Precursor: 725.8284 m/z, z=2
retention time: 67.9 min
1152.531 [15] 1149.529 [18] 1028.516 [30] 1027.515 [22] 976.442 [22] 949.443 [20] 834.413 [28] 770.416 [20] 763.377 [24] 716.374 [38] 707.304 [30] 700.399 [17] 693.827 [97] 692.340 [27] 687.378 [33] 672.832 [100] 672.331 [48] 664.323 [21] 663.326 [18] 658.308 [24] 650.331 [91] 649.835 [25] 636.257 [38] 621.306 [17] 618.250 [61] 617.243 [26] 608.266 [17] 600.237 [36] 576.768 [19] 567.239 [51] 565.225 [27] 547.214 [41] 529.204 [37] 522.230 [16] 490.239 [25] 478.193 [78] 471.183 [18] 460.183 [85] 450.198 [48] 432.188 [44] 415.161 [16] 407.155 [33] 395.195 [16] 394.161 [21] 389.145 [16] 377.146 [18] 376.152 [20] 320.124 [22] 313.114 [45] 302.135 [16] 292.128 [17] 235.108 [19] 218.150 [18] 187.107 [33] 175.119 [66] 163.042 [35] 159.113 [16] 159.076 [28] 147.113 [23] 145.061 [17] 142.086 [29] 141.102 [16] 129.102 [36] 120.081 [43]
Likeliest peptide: K[Carboxymethyl]DEADAAAVEAM[Oxidation]R
Match confidence: more likely than not
Measured neutral mass: 1449.642 Da
Annotation:
1152.531 [15][none] 1149.529 [18][y11] 1028.516 [30][none] 1027.515 [22][none] 976.442 [22][none] 949.443 [20][y9] 834.413 [28][y8] 770.416 [20][y8-64] 763.377 [24][y7] 716.374 [38][none] 707.304 [30][none] 700.399 [17][none] 693.827 [97][precursor-64^2+] 692.340 [27][y6] 687.378 [33][none] 672.832 [100][none] 672.331 [48][none] 664.323 [21][none] 663.326 [18][none] 658.308 [24][none] 650.331 [91][none] 649.835 [25][none] 636.257 [38][none] 621.306 [17][y5] 618.250 [61][none] 617.243 [26][b5] 608.266 [17][none] 600.237 [36][none] 576.768 [19][none] 567.239 [51][none] 565.225 [27][none] 547.214 [41][none] 529.204 [37][none] 522.230 [16][y4] 490.239 [25][none] 478.193 [78][none] 471.183 [18][none] 460.183 [85][none] 450.198 [48][none] 432.188 [44][none] 415.161 [16][none] 407.155 [33][none] 395.195 [16][none] 394.161 [21][none] 389.145 [16][none] 377.146 [18][none] 376.152 [20][none] 320.124 [22][none] 313.114 [45][none] 302.135 [16][b2] 292.128 [17][none] 235.108 [19][none] 218.150 [18][none] 187.107 [33][none] 175.119 [66][y1] 163.042 [35][none] 159.113 [16][a1] 159.076 [28][none] 147.113 [23][none] 145.061 [17][none] 142.086 [29][none] 141.102 [16][none] 129.102 [36][none] 120.081 [43][none]

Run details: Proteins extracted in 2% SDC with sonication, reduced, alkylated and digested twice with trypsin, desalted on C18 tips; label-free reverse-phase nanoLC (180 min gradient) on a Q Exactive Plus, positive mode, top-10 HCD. Sample details: organism: Synechococcus; treatment: cyanophage infection. The peptides result from digestion with trypsin. Fragmentation used: HCD.